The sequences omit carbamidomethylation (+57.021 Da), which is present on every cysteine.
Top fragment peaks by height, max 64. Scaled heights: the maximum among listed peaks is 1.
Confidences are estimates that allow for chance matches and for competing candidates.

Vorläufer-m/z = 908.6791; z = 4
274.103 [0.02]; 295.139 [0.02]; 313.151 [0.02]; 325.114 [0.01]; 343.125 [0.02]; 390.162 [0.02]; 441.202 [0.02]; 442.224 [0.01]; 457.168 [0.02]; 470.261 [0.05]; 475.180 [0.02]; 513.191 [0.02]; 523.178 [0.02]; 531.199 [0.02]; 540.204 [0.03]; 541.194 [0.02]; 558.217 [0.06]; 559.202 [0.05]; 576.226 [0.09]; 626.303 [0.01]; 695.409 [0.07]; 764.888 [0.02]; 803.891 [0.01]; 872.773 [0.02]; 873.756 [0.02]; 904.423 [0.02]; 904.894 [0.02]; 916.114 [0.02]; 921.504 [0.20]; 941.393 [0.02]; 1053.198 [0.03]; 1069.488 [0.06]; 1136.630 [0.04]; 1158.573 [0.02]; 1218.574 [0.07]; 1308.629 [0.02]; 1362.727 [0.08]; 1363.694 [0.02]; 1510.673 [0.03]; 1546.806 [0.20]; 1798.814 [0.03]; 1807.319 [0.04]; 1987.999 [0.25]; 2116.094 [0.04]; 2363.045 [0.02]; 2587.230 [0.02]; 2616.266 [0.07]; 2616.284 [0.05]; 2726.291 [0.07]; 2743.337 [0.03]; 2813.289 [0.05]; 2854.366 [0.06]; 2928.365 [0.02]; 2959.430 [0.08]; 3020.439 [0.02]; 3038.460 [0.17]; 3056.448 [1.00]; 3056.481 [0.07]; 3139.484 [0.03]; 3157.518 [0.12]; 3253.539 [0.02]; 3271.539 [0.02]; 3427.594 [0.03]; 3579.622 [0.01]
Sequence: ADSSNTPSQQGNEAEKPQSEPSPESKPEPKPEPK
Chance of being right: 0.90
Error: -1.3 ppm
Bond coverage: 13 of 33
Order taken from the database: A1-S3, S4-N5, S8-Q10, G11-E15, P17-E20, P21-S22, P23-E24, S25-K26, P27-E28, P29-K30, P31-K34
Ion assignments: 470.261: y4; 695.409: y6; 921.504: y8; 1136.630: y10; 1362.727: y12; 1546.806: y14; 1987.999: y18; 2116.094: y19; 2616.284: y24; 872.773: y24 3+; 2959.430: y27; 3056.481: y28; 3157.518: y29; 274.103: b3; 475.180: b5; 576.226: b6; 2854.366: y26-H2O; 3038.460: y28-H2O; 3253.539: y30-H2O; 3427.594: y32-H2O; 343.125: b4-H2O; 457.168: b5-H2O; 558.217: b6-H2O; 559.202: b6-NH3; 295.139: internal NTP-H2O; 313.151: internal NTP; 390.162: internal SSNT

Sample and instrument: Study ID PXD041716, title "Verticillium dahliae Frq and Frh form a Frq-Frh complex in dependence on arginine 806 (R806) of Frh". The sample was obtained from Verticillium dahliae JR2. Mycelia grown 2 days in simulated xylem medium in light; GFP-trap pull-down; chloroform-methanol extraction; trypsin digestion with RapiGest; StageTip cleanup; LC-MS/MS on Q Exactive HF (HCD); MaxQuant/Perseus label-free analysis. Protease for the digest: trypsin. Instrument used: Q Exactive HF. Multiply charged fragments may be listed at their singly charged m/z, since the data were charge-deconvoluted.